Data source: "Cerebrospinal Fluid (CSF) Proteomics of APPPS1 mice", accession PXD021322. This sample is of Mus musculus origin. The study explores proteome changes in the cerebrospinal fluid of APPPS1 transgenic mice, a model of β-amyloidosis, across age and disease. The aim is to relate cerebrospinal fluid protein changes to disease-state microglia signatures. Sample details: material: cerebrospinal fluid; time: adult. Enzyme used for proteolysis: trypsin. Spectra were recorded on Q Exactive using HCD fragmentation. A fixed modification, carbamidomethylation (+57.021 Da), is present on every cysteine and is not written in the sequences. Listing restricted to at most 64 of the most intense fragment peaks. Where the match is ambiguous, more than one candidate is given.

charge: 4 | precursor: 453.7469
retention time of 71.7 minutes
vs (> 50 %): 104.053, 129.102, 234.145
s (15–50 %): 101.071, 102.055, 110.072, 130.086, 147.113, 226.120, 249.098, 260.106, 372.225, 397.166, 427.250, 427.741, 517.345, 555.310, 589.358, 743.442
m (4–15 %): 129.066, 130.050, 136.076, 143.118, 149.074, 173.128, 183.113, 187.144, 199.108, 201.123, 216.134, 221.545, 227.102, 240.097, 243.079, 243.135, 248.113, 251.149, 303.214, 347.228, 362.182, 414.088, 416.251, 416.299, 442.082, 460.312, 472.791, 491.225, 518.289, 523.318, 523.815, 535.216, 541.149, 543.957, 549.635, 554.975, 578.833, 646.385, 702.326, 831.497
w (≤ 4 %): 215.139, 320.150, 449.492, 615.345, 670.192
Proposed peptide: MQHLEQTLNKELISK - 99%
Modifications: none
Calculated mass: 1810.9611 Da
Mass error: -1.4 ppm
Backbone bonds with an ion: 11 of 14
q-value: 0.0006
Observed mass: 1810.958 Da
Order taken from the database: M1-Q2, L4-E5, N9-K10
Ion assignments:
104.053	immonium M
129.102	y1-H2O
234.145	y2
101.071	immonium Q
102.055	immonium E
147.113	y1
110.072	immonium H
130.086	y1-NH3
260.106	b2
589.358	y5
397.166	b3
460.312	y4
347.228	y3
831.497	y7
518.289	y13+++
216.134	y2-H2O
472.791	y8++
578.833	y10-NH3++
416.251	y7++
523.318	y9++
243.079	b2-NH3
320.150	b5++
449.492	prec-NH3++++